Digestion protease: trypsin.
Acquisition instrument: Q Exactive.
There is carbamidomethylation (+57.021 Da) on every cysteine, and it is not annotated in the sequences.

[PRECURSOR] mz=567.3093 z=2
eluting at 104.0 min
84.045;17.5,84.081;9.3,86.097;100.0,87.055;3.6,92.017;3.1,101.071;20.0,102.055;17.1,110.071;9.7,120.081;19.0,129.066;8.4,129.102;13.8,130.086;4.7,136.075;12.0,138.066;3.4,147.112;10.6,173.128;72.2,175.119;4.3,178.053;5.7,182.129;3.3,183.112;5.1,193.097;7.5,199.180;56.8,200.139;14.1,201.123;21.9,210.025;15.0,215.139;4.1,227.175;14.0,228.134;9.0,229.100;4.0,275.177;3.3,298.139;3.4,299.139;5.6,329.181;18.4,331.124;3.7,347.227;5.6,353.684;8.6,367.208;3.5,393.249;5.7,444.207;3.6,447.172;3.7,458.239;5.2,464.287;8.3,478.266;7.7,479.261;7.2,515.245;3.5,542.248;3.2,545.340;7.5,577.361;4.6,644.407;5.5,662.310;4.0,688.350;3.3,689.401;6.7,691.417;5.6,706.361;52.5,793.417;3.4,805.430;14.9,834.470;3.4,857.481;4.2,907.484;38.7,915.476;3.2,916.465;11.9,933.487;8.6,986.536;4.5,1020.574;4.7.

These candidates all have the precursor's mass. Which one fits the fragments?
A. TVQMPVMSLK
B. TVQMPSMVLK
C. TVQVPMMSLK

Choice C, TVQVPMMSLK.

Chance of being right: 99%
Identified fragments: {"immonium Q-NH3": 84.045, "immonium K-NH3": 84.081, "immonium L/I": 86.097, "immonium Q": 101.071, "y1-H2O": 129.102, "y1-NH3": 130.086, "y1": 147.112, "a2": 173.128, "b2-H2O": 183.112, "int(VQ-CO)": 200.139, "b2": 201.123, "int(VQ)": 228.134, "int(PM)": 229.100, "b3": 329.181, "y3": 347.227, "y6²⁺": 353.684, "int(PMMS)": 447.172, "y8-H2O²⁺": 458.239, "y4": 478.266, "y6-H2O": 688.350, "y6": 706.361, "y7": 805.430, "y8-H2O": 915.476, "y8-NH3": 916.465, "y8": 933.487}
Probable second peptide in the scan: IITDNIAFVK (2+), giving b2 227.175, y3 393.249, y4 464.287, y8 907.484, y9 1020.574